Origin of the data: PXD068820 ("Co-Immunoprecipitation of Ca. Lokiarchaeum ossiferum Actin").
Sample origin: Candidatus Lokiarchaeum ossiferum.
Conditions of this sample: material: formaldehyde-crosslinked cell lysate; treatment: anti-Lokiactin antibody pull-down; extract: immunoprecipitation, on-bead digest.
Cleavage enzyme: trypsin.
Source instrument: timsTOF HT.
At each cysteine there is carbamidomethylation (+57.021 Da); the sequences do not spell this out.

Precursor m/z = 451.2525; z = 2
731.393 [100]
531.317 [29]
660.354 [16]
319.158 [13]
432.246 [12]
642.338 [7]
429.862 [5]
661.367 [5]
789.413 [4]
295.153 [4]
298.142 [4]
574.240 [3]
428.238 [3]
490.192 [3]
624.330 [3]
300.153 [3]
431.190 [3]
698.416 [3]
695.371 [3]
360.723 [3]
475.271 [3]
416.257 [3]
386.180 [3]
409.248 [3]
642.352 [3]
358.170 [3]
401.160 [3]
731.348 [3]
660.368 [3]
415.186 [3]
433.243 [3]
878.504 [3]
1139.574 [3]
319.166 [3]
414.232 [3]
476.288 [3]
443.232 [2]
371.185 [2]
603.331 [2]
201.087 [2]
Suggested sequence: GIAEVLDGK (confidence 99%)
Modified residues: none; Formula: C39H68N10O14; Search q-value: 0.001; Protein match: DNA-directed RNA polymerase subunit Rpo1N (rpo1N, A0ABY6HPN1); Protein positions: 878-886; Taxon: Candidatus Lokiarchaeum; Order not shown by the fragments: G1-I2, D7-K9
Labelled peaks:
- 201.087: internal AE
- 300.153: internal AEV
- 319.158: y3
- 371.185: b4
- 414.232: y4-H2O
- 432.246: y4
- 531.317: y5
- 642.352: y6-H2O
- 660.354: y6
- 731.393: y7